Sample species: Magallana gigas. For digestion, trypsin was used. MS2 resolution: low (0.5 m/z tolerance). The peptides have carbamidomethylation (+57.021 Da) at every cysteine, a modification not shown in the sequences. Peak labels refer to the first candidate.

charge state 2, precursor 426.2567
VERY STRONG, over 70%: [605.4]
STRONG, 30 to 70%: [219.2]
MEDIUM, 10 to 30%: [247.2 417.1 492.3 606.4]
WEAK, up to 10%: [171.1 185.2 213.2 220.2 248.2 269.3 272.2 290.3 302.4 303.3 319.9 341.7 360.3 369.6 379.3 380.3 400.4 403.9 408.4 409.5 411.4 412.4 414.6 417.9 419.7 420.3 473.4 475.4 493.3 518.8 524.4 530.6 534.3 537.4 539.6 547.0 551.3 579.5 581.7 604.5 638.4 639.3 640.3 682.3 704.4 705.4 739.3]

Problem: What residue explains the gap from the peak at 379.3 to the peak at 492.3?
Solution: A difference of 113.0 is observed; it matches leucine or isoleucine (L/I), residue mass 113.1.

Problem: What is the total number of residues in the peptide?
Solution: 7 amino acid residues.

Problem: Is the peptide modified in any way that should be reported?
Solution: No modifications to list.

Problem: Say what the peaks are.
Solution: y2 = 248.2; y3 = 379.3; y4 = 492.3; y5 = 605.4; y6 = 704.4; b2 = 247.2; b3 = 360.3; a2 = 219.2; prec-H2O^2 = 417.1; y3 isotope = 380.3; y4 isotope = 493.3; y5 isotope = 606.4

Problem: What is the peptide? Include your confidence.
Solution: FVILMTK (prob. 99%)

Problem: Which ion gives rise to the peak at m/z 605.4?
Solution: m/z 605.4 represents y5, namely the last 5 residues (ILMTK), charge 1+.

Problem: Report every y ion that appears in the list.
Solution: y2, y3, y4, y5 and y6.

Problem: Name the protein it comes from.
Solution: 28S ribosomal protein S9, mitochondrial (A0A8W8JAP3), residues 228 to 234 (other genes whose proteins hold it: 3).

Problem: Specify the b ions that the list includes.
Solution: b2 and b3.